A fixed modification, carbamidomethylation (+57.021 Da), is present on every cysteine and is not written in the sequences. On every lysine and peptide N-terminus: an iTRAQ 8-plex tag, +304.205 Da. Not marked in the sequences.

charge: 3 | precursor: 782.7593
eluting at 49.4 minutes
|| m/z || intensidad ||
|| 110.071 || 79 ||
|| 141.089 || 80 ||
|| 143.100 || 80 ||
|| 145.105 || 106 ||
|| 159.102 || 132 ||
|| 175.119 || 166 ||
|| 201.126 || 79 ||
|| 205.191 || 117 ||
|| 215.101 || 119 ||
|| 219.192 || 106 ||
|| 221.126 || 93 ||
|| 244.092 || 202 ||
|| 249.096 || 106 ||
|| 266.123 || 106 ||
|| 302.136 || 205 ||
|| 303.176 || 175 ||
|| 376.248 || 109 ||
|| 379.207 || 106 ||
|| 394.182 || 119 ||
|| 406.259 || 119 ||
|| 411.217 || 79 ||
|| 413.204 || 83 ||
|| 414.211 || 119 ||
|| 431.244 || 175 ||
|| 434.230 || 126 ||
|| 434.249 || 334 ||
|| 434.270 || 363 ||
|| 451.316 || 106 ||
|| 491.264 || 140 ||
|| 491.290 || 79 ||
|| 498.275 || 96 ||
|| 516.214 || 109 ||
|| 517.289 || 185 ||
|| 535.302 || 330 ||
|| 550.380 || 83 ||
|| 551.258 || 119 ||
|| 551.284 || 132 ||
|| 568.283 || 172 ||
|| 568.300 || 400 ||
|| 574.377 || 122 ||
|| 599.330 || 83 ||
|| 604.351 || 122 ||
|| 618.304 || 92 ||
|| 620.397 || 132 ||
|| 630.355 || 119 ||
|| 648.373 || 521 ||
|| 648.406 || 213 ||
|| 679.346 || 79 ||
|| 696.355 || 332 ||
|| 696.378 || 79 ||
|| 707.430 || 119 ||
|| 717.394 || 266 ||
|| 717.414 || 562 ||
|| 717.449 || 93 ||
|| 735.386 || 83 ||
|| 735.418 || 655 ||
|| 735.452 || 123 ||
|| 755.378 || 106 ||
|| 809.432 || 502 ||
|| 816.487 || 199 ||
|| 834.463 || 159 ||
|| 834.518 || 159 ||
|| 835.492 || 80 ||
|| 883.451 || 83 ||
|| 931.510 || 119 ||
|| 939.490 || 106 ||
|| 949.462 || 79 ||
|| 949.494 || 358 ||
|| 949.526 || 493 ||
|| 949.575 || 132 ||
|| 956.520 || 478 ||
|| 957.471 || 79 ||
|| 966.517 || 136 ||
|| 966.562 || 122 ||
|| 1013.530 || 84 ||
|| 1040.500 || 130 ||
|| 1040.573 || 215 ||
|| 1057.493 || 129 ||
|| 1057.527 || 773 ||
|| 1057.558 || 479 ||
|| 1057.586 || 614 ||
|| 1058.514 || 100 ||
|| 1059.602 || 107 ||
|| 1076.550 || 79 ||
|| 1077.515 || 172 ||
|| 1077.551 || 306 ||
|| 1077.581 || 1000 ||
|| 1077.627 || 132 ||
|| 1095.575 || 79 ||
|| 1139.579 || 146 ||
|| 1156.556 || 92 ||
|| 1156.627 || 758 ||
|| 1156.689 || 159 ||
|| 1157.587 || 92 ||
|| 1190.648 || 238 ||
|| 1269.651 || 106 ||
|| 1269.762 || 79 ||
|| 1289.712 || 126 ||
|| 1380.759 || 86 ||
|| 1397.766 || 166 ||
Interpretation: ETLSVDQLVTFLQHQQR
ID confidence: 99%
Mods: only the fixed ones | Chemical formula: C96[13C]7H168N29[15N]O32 | Monoisotopic mass: 2345.2646 Da | Explained intensity: 51% | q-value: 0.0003 | Observed mass: 2345.256 Da | Residues the ladder does not order: L3-S4, V5-D6
Labelled peaks: {"immonium H": 110.071, "y1": 175.119, "int(LS)": 201.126, "int(VD)": 215.101, "int(DQ)": 244.092, "int(QH)": 266.123, "int(SVD)": 302.136, "y2": 303.176, "int(LQH)": 379.207, "int(QHQ)": 394.182, "a1": 406.259, "y3-NH3": 414.211, "y3": 431.244, "b1": 434.249, "b2-H2O": 517.289, "b2": 535.302, "y4-NH3": 551.258, "y4": 568.300, "a3": 620.397, "y5": 696.355, "b4-H2O": 717.414, "b4": 735.418, "y6": 809.432, "b5-H2O": 816.487, "b6-H2O": 931.510, "y7-NH3": 939.490, "b6": 949.526, "y7": 956.520, "b15-H2O²⁺": 1013.530, "y8": 1057.558, "b7": 1077.581, "y9-NH3": 1139.579, "y9": 1156.627, "b8": 1190.648, "b9": 1289.712, "y11-NH3": 1380.759, "y11": 1397.766}

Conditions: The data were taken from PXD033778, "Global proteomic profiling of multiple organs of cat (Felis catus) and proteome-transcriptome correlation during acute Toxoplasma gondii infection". This one is from Felis catus. Conditions of this sample: time: 7 days post-infection. The proteins were cleaved with trypsin. Data acquired on TripleTOF 5600.